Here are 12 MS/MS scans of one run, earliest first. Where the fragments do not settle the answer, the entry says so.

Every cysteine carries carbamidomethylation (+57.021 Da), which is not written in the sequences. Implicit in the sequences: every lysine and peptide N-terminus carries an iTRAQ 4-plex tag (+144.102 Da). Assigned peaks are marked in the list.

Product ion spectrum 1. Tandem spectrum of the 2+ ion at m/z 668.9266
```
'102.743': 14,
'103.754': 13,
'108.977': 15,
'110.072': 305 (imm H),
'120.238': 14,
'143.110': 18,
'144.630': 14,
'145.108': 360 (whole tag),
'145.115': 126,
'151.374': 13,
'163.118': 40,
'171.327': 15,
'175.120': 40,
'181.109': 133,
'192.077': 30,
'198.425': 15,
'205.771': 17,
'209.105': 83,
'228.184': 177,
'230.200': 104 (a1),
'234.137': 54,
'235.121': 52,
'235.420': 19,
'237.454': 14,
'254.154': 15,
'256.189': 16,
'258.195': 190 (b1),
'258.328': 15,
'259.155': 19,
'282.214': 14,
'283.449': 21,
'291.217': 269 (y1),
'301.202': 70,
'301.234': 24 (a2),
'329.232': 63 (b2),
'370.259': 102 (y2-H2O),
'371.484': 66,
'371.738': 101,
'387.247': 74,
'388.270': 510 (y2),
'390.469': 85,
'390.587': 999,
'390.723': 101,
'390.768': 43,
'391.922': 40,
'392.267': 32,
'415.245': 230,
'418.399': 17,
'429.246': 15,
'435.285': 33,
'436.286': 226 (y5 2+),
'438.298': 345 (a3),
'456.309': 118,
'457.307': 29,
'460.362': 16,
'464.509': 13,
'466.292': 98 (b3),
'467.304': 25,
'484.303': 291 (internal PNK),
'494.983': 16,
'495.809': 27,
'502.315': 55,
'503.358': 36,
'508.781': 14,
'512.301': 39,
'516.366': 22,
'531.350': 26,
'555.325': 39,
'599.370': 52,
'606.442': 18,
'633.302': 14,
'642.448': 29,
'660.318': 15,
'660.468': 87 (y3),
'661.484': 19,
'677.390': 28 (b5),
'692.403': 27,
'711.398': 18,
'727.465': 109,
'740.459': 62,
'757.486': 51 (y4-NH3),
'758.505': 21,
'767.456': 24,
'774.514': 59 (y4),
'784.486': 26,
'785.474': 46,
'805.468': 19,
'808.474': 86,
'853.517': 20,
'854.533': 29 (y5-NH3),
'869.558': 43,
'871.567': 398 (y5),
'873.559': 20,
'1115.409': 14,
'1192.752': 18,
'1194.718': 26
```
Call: LAHPNKPK
Match probability: 0.99
Not ruled out: none
Modifications: only the fixed ones; Matched intensity: 46%

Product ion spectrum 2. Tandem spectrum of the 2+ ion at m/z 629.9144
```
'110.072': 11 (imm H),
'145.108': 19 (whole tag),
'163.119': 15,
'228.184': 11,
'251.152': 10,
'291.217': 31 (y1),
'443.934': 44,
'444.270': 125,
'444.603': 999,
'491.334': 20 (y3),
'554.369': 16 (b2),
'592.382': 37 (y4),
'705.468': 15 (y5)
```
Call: KHITSLK
Match probability: 0.90
Not ruled out: none
Modifications: only the fixed ones; Matched intensity: 11%

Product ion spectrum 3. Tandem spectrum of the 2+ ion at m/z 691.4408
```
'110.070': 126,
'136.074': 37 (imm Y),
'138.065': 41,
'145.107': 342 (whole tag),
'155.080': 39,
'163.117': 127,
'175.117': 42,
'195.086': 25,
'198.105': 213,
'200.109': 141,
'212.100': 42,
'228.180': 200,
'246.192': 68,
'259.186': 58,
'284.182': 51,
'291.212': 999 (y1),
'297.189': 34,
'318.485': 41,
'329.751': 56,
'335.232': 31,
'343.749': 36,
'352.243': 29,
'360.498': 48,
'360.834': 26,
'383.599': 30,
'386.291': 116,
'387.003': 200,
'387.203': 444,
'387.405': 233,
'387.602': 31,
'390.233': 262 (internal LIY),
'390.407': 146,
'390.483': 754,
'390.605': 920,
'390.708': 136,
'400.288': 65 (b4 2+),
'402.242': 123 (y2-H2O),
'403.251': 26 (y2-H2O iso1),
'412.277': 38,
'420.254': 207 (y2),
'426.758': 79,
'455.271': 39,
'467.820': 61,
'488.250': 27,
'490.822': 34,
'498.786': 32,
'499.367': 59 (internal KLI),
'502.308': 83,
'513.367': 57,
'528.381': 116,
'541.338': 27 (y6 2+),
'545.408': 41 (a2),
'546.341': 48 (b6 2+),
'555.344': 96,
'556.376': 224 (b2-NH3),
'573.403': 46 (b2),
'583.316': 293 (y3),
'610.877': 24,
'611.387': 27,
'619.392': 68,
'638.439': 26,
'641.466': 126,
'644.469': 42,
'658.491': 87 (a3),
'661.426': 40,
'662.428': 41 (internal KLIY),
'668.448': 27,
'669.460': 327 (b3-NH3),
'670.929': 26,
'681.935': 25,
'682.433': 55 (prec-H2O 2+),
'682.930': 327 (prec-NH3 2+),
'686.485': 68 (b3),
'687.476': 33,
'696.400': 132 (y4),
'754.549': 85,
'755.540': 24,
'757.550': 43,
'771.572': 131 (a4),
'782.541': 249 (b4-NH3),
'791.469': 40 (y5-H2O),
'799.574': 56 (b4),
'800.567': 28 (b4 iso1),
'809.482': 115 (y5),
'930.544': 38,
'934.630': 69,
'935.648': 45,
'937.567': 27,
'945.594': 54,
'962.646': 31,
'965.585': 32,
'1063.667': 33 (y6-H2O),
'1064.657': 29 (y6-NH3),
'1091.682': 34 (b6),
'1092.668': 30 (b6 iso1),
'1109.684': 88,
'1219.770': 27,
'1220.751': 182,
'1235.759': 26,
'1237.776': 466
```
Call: RKLIYEK
Match probability: 0.90
Not ruled out: none
Modifications: only the fixed ones; Matched intensity: 40%

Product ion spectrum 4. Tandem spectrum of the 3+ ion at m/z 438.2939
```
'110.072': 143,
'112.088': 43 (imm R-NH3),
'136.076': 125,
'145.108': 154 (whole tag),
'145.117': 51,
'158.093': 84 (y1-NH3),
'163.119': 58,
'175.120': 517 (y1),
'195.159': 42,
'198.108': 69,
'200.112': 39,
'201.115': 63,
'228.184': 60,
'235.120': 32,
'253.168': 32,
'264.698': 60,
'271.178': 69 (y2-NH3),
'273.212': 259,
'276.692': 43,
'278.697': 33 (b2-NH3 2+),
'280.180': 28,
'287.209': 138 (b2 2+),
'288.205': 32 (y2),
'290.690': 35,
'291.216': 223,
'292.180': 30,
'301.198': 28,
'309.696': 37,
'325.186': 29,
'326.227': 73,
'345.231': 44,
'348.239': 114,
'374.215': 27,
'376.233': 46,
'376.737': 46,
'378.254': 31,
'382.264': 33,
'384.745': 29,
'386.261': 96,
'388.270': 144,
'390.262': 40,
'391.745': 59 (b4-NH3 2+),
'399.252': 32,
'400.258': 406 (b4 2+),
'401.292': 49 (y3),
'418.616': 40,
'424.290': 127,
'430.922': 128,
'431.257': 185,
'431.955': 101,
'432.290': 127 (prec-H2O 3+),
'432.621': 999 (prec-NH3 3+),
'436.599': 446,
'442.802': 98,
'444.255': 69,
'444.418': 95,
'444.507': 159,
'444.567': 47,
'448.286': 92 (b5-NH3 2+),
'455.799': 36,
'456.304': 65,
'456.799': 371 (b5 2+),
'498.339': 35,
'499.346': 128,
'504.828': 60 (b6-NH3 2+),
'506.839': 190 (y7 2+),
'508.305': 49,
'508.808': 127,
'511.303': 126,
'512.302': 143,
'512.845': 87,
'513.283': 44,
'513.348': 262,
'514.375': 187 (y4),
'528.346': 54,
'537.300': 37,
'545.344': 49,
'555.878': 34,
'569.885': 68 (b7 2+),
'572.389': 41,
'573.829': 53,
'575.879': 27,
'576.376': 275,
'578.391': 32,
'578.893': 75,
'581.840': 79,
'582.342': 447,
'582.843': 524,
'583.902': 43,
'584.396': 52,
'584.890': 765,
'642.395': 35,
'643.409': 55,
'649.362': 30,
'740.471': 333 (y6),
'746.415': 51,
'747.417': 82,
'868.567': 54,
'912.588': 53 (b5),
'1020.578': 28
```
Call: RKPELILR
Match probability: 0.95
Not ruled out: none
Modifications: only the fixed ones; Matched intensity: 34%

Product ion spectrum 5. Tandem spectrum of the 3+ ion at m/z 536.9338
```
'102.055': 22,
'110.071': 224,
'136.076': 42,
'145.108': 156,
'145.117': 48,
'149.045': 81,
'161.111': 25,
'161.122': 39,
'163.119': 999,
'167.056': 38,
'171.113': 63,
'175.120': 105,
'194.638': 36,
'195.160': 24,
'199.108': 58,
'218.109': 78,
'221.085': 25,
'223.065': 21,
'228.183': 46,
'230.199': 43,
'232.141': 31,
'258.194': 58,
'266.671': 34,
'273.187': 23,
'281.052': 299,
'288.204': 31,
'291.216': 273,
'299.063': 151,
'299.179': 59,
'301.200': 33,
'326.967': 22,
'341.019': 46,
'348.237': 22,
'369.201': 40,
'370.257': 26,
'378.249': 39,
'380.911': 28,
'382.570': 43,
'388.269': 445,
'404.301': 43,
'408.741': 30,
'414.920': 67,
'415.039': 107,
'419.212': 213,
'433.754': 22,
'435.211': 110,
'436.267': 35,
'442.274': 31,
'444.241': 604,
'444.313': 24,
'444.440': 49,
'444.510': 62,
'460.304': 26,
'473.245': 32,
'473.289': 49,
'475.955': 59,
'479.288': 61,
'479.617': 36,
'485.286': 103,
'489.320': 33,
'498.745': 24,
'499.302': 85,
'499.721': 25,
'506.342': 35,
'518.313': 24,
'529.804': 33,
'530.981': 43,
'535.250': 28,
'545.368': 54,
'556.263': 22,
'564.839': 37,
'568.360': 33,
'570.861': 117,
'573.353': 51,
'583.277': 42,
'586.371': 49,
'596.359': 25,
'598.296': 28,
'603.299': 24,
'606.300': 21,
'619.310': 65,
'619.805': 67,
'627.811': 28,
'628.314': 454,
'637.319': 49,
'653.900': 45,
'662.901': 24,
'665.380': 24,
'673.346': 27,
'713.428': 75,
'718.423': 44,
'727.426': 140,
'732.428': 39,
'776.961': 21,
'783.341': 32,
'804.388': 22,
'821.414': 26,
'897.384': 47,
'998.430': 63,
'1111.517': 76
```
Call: unknown

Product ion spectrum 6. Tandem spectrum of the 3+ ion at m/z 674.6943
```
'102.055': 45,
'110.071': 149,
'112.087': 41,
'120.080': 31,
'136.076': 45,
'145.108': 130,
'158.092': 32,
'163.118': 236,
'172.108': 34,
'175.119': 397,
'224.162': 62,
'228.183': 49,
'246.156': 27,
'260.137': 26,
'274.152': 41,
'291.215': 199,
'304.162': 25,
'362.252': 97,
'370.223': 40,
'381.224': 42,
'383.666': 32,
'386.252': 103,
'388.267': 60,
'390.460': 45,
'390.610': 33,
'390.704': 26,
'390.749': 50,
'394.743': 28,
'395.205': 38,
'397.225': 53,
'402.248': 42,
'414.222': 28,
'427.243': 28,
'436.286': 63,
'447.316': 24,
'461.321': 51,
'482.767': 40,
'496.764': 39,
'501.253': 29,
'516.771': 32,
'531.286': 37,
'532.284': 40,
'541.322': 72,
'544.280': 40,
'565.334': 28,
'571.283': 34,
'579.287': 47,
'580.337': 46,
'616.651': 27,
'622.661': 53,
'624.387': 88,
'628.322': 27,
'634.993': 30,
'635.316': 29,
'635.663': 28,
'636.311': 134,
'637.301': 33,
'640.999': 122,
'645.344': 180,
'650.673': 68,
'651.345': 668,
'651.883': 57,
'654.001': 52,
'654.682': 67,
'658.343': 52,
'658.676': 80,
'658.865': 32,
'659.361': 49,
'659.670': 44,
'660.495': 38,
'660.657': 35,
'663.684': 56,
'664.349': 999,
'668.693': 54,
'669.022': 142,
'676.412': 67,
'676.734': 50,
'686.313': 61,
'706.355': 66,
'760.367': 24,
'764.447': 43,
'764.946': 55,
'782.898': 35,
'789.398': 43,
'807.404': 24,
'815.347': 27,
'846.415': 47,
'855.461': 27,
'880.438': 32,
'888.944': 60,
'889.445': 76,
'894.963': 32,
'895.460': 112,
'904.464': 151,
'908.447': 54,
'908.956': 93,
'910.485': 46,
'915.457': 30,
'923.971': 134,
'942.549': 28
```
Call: no confident match

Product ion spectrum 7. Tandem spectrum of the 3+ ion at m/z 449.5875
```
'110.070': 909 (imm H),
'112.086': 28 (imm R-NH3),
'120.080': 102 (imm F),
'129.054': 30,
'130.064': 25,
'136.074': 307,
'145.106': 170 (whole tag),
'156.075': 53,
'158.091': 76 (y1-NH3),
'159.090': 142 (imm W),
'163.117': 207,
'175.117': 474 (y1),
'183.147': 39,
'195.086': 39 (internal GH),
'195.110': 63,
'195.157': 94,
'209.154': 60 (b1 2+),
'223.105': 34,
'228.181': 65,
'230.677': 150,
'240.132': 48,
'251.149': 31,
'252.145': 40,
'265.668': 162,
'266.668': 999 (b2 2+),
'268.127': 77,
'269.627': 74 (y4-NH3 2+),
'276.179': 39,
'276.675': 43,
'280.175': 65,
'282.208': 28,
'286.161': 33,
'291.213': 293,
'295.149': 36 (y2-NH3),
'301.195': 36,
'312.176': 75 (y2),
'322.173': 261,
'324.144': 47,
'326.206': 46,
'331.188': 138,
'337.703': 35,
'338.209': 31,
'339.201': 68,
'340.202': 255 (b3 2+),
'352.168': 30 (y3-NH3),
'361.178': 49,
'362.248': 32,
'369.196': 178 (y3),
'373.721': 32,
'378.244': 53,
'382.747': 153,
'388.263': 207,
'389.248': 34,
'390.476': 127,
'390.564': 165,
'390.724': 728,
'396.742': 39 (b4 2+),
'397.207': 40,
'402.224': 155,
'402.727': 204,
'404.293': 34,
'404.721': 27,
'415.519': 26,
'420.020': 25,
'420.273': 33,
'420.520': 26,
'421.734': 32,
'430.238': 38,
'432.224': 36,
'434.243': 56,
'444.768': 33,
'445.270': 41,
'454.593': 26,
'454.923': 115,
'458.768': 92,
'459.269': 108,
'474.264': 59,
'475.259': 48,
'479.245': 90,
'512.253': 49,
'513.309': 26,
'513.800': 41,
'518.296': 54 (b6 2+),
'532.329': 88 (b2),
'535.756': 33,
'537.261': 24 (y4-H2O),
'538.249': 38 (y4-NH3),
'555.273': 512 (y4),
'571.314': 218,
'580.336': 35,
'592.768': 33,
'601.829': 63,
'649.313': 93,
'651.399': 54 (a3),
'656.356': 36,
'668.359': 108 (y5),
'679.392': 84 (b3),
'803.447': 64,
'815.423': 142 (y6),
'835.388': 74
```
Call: KDFIWGHR
Match probability: 0.85
Not ruled out: none
Modifications: only the fixed ones; Matched intensity: 43%

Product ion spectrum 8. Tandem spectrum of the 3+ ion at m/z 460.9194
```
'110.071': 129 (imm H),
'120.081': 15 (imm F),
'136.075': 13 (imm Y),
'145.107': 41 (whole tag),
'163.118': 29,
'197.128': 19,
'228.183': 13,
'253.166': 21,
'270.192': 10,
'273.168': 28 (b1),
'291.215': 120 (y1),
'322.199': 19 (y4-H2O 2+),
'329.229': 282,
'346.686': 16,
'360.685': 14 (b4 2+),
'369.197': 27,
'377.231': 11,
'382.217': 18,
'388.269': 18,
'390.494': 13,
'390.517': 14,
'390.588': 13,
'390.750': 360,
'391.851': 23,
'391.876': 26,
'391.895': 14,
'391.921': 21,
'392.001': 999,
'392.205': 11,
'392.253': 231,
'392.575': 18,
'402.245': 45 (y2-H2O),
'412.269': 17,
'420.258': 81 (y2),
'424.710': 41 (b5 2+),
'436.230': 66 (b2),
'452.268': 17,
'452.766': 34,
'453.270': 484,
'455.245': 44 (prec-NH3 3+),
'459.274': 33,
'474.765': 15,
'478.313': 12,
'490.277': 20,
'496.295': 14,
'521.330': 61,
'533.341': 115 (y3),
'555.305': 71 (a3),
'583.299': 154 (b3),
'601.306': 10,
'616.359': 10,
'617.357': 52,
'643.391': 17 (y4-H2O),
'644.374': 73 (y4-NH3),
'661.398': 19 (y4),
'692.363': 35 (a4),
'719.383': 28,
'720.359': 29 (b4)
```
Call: QYFHQLEK
Match probability: 0.95
Not ruled out: none
Modifications: only the fixed ones; Matched intensity: 28%

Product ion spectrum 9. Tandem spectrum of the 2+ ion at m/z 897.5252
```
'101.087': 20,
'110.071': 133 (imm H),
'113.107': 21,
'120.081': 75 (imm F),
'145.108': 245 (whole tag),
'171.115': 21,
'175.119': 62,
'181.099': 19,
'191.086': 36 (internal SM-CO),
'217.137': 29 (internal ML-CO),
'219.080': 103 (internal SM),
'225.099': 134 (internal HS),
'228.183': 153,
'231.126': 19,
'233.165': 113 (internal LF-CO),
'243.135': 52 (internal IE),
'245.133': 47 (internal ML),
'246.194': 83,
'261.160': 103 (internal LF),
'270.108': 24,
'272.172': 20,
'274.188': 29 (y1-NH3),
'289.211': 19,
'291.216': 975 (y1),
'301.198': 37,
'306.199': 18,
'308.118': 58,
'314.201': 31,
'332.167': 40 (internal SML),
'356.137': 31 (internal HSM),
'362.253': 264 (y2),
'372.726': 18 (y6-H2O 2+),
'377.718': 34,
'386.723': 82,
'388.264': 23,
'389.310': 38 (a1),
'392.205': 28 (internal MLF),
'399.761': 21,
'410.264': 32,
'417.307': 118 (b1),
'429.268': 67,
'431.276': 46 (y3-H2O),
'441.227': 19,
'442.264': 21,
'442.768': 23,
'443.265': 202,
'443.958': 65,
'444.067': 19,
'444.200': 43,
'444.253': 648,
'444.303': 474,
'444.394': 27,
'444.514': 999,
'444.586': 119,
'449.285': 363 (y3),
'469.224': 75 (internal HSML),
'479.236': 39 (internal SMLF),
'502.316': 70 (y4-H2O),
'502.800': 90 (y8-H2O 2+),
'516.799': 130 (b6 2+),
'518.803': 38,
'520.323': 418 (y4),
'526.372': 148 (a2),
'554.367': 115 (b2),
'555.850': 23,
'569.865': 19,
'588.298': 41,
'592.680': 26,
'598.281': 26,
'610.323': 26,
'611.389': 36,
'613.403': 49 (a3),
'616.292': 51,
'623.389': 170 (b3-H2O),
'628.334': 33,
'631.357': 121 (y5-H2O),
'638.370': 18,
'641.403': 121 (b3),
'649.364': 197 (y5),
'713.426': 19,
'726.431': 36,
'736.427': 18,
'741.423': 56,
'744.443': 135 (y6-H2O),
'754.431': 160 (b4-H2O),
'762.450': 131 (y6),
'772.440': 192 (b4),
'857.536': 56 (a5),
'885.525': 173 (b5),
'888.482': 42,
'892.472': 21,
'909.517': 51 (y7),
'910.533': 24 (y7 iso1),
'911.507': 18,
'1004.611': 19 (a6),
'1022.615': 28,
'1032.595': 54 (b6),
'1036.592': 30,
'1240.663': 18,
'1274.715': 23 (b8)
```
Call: KHSMLFIEASAK
Match probability: 0.99
Not ruled out: none
Modifications: only the fixed ones; Matched intensity: 58%

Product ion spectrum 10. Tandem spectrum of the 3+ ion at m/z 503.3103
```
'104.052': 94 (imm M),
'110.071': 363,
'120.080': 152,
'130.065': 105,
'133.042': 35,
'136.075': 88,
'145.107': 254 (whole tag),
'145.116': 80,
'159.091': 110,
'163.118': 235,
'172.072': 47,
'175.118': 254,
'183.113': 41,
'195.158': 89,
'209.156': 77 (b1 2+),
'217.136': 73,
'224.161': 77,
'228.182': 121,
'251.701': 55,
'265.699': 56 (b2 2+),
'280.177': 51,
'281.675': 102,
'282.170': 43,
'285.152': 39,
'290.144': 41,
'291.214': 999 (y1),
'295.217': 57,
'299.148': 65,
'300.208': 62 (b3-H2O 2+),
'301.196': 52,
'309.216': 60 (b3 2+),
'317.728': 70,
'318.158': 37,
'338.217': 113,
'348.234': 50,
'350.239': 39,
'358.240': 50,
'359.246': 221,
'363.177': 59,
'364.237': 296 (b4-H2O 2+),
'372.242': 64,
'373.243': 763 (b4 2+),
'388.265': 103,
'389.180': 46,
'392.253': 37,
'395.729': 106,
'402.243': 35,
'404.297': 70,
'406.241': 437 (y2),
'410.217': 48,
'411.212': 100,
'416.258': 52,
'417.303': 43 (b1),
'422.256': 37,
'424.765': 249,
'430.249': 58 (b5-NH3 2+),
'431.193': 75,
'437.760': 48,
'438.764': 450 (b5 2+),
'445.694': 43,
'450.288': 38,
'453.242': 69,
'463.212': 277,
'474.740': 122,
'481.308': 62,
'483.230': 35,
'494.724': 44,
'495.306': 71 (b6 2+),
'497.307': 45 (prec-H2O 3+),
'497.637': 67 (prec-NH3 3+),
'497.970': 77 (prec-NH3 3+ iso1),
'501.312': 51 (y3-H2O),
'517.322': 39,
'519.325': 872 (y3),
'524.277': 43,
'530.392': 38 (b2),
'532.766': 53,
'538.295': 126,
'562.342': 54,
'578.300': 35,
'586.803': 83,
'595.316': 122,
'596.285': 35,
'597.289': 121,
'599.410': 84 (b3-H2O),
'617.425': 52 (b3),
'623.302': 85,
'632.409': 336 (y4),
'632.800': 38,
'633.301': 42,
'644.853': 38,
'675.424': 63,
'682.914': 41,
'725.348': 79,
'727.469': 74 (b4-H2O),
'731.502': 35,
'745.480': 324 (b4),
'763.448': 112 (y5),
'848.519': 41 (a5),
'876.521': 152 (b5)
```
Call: KLSQMILDK
Match probability: 0.90
Not ruled out: none
Modifications: only the fixed ones; Matched intensity: 51%

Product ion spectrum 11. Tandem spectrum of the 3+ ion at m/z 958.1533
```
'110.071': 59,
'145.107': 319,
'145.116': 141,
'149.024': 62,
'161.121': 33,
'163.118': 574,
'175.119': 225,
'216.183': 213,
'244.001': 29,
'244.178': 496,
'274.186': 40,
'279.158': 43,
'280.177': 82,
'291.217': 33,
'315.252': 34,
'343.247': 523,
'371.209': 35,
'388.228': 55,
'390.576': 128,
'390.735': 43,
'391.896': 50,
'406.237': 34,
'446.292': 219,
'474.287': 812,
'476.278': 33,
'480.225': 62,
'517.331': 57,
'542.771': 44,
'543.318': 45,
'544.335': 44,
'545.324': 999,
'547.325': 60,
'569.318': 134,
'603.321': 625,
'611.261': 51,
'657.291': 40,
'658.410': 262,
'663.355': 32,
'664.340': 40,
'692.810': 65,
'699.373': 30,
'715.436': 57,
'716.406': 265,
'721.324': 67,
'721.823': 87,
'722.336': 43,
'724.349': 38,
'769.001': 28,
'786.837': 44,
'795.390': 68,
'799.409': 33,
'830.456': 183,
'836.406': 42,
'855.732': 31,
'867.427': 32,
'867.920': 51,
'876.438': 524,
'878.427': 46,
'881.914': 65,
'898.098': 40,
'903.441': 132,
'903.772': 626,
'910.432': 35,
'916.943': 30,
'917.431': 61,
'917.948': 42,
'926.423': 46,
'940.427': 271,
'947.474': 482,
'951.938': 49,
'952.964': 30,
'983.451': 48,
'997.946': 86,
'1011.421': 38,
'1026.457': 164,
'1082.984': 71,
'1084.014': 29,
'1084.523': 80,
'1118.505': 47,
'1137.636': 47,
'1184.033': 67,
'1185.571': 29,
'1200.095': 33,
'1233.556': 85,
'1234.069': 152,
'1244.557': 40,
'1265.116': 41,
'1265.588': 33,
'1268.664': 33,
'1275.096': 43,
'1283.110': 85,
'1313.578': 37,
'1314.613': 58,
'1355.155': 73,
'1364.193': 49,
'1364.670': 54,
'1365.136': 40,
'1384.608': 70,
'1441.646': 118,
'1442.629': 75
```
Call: not identified

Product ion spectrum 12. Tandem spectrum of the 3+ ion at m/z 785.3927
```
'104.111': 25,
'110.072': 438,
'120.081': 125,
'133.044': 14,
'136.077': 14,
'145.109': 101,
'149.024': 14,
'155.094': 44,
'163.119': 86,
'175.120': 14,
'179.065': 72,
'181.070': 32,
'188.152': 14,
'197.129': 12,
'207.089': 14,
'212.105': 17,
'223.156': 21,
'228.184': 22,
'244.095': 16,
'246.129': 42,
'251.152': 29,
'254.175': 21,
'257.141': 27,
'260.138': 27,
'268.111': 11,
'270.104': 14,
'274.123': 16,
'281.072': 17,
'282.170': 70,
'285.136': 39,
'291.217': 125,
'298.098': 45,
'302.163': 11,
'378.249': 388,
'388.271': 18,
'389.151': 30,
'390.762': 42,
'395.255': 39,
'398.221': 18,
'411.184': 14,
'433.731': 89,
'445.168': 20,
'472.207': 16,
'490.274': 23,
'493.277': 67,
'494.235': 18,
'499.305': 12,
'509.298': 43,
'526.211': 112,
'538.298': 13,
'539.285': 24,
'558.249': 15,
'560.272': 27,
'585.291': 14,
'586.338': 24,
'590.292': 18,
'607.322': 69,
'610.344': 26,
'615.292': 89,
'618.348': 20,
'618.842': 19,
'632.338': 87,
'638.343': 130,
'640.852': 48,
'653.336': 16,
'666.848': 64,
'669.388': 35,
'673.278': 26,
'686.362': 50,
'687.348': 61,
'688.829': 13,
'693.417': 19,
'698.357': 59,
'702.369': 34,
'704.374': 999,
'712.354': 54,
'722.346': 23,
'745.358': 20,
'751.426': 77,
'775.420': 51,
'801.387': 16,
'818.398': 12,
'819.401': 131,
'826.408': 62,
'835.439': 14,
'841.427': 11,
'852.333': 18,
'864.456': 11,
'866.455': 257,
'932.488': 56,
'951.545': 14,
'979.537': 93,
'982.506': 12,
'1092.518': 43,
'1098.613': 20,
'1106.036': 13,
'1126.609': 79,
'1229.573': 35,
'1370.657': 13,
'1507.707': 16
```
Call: none found

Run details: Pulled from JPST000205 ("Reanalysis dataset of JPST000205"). Taxon: Homo sapiens. Experimental condition: strain: HCT116; material: cells; health: colorectal cancer; itraq mix: metastatic clone (116, 117) vs non-metastatic parent clone (114, 115). The proteins were cleaved with trypsin. Data acquired on LTQ Orbitrap Velos.